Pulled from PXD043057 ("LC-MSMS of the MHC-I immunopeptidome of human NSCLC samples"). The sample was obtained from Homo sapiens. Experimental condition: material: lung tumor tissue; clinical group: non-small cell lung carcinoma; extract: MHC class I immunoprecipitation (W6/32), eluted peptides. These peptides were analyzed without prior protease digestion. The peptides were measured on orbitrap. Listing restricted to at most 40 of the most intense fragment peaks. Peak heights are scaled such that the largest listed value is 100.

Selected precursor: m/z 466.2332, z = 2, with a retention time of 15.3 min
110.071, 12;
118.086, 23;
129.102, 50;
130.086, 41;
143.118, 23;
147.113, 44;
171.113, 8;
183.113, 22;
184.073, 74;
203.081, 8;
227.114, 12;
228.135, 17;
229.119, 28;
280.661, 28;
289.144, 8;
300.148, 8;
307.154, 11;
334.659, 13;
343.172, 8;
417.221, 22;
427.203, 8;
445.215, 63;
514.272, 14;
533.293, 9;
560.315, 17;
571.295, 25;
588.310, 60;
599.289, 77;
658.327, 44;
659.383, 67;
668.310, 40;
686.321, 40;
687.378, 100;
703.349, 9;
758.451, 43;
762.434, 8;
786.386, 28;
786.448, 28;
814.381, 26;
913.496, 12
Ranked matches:
  SRNSPGSQV, 0.99
Monoisotopic mass: 930.4519 Da
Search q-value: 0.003
Organism: Homo sapiens
Observed mass: 930.452 Da
Assignments: {"b6": 599.29, "b4": 445.22, "a7": 658.33, "b7": 686.32, "b7-H2O": 668.31, "y2-NH3": 229.12, "a8": 786.39, "b8": 814.38, "a6": 571.30, "y1": 118.09, "a4": 417.22, "y2-H2O": 228.14, "b7-H2O^2": 334.66, "b2-NH3": 227.11, "b6^2": 300.15, "b4-H2O": 427.20}